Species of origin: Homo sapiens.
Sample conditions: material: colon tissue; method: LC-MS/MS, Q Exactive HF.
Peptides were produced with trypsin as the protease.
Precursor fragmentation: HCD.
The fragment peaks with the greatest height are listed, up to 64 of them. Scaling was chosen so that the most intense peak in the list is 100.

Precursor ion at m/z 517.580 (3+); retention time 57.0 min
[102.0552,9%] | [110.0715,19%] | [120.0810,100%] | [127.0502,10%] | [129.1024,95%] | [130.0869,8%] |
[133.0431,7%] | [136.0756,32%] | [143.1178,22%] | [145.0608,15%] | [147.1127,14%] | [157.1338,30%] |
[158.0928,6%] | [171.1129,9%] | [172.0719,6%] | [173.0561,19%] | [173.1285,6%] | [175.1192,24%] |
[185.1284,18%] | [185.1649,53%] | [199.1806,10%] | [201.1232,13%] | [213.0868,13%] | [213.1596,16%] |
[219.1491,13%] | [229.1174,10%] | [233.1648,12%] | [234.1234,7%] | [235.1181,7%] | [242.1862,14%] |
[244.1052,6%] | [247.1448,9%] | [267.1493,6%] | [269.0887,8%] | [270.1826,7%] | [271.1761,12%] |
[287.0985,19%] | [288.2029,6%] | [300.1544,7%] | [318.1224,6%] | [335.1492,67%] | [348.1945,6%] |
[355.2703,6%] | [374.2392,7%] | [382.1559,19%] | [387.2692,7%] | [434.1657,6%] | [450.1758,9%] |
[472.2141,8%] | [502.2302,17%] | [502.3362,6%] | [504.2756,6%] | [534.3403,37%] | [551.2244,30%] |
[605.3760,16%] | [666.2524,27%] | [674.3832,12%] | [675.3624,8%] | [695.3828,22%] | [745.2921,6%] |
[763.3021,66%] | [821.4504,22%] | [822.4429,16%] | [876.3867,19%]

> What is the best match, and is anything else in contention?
{"DGNFLKLPDTDC(+57.02)R": "99%"}

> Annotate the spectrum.
120.0810	F immonium
133.0431	C(cam) immonium
145.0608	a2
158.0928	y1-NH3
173.0561	b2
175.1192	y1
269.0887	b3-H2O
287.0985	b3
318.1224	y2-NH3
335.1492	y2
355.2703	int LKL
382.1559	y6 2+
434.1657	b4
450.1758	y3
502.3362	int FLKL
551.2244	y4
666.2524	y5
745.2921	y6-H2O
763.3021	y6
876.3867	y7